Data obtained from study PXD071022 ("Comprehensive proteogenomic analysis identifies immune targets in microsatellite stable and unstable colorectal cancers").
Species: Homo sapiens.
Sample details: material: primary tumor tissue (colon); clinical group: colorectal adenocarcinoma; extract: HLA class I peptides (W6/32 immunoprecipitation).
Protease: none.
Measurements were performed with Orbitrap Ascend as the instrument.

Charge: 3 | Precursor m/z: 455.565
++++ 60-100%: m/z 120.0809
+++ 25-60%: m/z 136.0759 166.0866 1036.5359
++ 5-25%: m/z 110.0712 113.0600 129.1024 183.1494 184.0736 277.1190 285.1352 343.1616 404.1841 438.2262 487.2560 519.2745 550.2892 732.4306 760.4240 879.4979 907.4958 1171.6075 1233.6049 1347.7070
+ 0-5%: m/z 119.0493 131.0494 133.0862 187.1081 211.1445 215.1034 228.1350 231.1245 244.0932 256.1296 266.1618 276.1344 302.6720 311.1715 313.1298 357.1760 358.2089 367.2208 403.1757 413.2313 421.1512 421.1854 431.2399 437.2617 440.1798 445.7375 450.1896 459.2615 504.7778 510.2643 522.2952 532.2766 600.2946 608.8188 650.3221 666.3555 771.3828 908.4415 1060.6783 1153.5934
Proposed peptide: KHFHPLFEYF (99%)
Modifications: none
Calculated mass: 1363.6713 Da
Intensity explained: 66%
Bond coverage: 7 of 9
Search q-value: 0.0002
Protein match: Vacuolar protein sorting-associated protein 35 (VPS35, Q96QK1)
Residues: 419-428
Species: Homo sapiens
Stretches of unproven order: K1-H2, P5-L6
Annotated peaks:
* 166.0866 = y1
* 266.1618 = b2
* 413.2313 = b3
* 550.2892 = b4
* 760.4240 = b6
* 907.4958 = b7
* 1036.5359 = b8
* 440.1798 = y3-18
* 532.2766 = b4-18
* 445.7375 = b7-17^2
* 510.2643 = b8-17^2
* 522.2952 = a4
* 732.4306 = a6
* 879.4979 = a7
* 183.1494 = int(PL-28)
* 211.1445 = int(PL)
* 277.1190 = int(FE)
* 285.1352 = int(HF)
* 487.2560 = int(PLFE)
* 650.3221 = int(PLFEY)
* 110.0712 = Imm-H
* 120.0809 = Imm-F
* 136.0759 = Imm-Y